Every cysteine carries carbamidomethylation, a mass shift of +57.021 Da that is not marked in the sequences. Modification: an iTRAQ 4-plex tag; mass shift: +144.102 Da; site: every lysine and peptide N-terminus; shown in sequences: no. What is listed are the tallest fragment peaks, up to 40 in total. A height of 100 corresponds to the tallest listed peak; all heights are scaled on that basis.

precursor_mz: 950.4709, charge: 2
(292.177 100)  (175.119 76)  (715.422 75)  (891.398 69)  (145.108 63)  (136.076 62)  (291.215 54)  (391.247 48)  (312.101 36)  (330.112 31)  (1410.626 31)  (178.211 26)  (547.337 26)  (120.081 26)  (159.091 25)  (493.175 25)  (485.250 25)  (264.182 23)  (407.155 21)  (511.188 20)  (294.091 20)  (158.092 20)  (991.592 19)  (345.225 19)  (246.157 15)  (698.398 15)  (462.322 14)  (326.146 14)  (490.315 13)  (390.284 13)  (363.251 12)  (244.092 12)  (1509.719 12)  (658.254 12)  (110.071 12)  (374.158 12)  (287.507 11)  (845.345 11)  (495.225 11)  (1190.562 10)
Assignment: FVVGYALDYNEYFR, secure
PTMs: only the fixed ones; Formula: C89[13C]3H126N19[15N]O24; Calculated mass: 1898.9325 Da; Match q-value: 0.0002; Organism: Mus musculus; Precursor neutral mass: 1898.927 Da; Order not shown by the fragments: A6-D8, Y9-E11, Y12-F13
Fragment annotation: F immonium (120.081) | Y immonium (136.076) | tag ion (145.108) | y1-NH3 (158.092) | y1 (175.119) | NE internal (244.092) | a1 (264.182) | b1 (292.177) | a2 (363.251) | b2 (391.247) | YNE internal (407.155) | a3 (462.322) | y3 (485.250) | b3 (490.315) | b4 (547.337) | y6 (891.398) | y9 (1190.562) | y11 (1410.626) | y12 (1509.719)

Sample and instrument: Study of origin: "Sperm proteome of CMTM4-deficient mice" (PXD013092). Sample origin: Mus musculus. Experimental condition: material: sperm; itraq mix: Cmtm4 knockout and wild type. Cleavage enzyme: trypsin. Spectra were acquired on Q Exactive.